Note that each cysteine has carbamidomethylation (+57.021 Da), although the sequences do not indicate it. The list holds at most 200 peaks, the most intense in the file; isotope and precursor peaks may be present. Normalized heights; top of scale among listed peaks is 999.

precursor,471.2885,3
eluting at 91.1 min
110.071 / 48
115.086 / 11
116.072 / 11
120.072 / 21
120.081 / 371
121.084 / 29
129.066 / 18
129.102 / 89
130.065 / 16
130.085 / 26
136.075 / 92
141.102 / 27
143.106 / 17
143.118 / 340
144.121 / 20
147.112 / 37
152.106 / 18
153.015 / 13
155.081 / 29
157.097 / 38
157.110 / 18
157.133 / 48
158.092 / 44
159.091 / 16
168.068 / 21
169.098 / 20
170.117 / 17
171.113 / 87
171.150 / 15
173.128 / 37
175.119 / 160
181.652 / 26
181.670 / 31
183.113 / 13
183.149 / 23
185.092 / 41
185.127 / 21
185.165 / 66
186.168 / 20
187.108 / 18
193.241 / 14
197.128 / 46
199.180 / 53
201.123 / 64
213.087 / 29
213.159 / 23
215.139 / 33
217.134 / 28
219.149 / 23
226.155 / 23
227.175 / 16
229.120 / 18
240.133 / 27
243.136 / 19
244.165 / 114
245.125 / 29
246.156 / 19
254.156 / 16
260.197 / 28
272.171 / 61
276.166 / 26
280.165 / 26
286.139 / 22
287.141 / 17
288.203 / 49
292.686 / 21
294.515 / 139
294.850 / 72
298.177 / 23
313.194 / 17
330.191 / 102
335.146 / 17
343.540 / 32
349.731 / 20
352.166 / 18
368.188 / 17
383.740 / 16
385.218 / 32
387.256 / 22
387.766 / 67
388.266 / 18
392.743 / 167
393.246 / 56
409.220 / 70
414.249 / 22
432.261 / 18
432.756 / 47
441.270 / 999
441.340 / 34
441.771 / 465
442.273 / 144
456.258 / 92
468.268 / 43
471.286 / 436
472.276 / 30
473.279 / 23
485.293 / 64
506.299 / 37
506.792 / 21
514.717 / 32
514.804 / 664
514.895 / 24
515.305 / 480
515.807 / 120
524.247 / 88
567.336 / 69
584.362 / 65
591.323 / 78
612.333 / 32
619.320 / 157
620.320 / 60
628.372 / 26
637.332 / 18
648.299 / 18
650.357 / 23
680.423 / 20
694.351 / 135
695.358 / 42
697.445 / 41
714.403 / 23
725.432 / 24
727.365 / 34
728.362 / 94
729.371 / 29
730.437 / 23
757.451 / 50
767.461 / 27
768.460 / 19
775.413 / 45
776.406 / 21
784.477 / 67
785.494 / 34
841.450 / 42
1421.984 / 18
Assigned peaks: 175.119 (y1 +R); 272.171 (y2 +P); 628.372 (b6); 784.477 (b7 +R); 392.743 (b7²⁺); 157.110 (y1-H2O); 158.092 (y1-NH3); 383.740 (b7-H2O²⁺); 244.165 (a3); 471.286 (precursor³⁺); 393.246 (b7²⁺ isotope)
Best candidate: TGILSRRAVSVPR
Est. probability: 0.90
Modified residues: none; Calculated mass: 1410.8419 Da; Explained intensity: 13%; Source protein: Probable transmembrane protein (Rv1226c, O33222); Location: 78-90; Protein's organism: Mycobacterium tuberculosis; Observed mass: 1410.844 Da; Residues the ladder does not order: T1-R6, A8-V11

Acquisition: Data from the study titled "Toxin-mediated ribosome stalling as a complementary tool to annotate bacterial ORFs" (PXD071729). In terms of species, the sample is from Mycobacterium tuberculosis H37Rv. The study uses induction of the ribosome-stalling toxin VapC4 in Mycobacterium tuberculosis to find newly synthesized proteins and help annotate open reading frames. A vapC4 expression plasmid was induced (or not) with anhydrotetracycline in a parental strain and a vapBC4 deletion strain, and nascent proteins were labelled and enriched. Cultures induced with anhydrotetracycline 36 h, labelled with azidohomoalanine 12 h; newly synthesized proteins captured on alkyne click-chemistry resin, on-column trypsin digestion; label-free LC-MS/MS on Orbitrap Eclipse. Cleaved with trypsin. Instrument | Orbitrap Eclipse.